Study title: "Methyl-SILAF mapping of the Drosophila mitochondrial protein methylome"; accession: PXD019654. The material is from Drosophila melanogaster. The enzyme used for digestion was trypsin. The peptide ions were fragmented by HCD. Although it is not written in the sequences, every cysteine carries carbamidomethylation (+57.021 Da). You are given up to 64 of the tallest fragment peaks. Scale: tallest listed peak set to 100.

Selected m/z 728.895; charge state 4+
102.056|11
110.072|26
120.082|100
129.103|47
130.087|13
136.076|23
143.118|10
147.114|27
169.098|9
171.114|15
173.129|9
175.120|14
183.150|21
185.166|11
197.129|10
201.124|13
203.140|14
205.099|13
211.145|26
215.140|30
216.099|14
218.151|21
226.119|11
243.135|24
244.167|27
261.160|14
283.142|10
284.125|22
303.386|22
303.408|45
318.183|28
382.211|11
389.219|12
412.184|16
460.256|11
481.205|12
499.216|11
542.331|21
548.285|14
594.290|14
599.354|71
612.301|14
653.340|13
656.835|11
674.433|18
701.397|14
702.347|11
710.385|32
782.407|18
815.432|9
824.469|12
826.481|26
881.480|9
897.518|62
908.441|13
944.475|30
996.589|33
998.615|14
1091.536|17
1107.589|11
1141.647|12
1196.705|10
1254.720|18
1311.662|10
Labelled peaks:
y1: 147.114
y2: 218.151
y5: 542.331
y6: 599.354
y8: 826.481
y9: 897.518
y10: 996.589
y12: 1196.705
b2: 216.099
b7: 702.347
b8: 815.432
b9: 944.475
b10: 1091.536
b12²⁺: 653.340
y1-H2O: 129.103
y1-NH3: 130.087
y2-NH3: 201.124
y7-NH3: 710.385
b5-NH3: 499.216
internal-VA-CO: 143.118
internal-PA: 169.098
internal-VA: 171.114
internal-LT-H2O: 197.129
internal-LT: 215.140
internal-PQ: 226.119
internal-IE: 243.135
internal-FL: 261.160
internal-QGP: 283.142
internal-PAD: 284.125
internal-VQGP: 382.211
internal-PADQ: 412.184
internal-PADQSL: 612.301
immonium E: 102.056
immonium F: 120.082
Suggested sequence: SQGKDVSIEFLTPADQSLVAVQGPQVAK
Estimated confidence: near certain
Formula: C128H210N34O43
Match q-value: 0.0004
Source protein: Aminomethyltransferase (Gcst, Q5BII9)
Protein positions: 162-189
Protein's organism: Drosophila melanogaster
Precursor neutral mass: 2911.551 Da
Order not fixed by the main ion series: S1-Q2, G3-S7, L11-T12, P13-Q16, S17-L18, V21-Q22, P24-V26